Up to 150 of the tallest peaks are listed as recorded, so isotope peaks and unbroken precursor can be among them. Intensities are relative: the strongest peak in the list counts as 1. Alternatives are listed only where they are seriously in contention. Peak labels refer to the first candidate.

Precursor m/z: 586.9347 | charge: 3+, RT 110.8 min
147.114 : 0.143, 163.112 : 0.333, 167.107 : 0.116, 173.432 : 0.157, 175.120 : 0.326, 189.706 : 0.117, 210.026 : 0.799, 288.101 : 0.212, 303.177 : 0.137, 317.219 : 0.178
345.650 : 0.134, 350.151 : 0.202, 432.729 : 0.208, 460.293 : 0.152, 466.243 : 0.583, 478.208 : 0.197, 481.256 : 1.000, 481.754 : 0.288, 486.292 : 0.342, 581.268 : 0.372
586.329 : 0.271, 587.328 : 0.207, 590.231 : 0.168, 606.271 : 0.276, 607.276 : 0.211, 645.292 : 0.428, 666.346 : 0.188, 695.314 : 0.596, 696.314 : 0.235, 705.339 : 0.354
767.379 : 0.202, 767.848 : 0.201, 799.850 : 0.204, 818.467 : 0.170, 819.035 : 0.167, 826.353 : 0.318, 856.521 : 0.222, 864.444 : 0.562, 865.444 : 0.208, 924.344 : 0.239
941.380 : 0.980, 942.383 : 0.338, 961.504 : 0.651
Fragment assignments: y1 175.120, y2 303.177, y3 466.243, y4 581.268, y5 695.314, y6 826.353, y7 941.380, b2 350.151, b3 478.208, b4 606.271, b5 705.339, y7-17 924.344, b4+i 607.276, y5+i 696.314, y7+i 942.383
Peptide: YWQQVIDMNDYQR [confident, 99%]
Modified residues: none; Formula: C78H111N21O24S; Calculated monoisotopic mass: 1757.7832 Da; Error: -0.5 ppm; Share of listed intensity explained: 40%; Source protein: UDP-glucose 6-dehydrogenase (UGDH, O60701); Position in protein: 299-311; Precursor neutral mass: 1757.782 Da; Order taken from the database: Y1-W2

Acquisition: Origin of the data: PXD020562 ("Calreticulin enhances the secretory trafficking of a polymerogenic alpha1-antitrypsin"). The sample analysed here came from Homo sapiens. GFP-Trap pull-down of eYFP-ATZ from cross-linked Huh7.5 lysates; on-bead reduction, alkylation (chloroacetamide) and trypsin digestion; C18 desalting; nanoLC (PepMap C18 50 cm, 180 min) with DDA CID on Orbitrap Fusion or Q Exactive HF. Sample details: strain: Huh7.5; material: hepatoma cells; treatment: transfected with eYFP-ATZ; extract: GFP-Trap pull-down of eYFP-ATZ. Digestion of the proteins employed trypsin. Acquired with HCD fragmentation.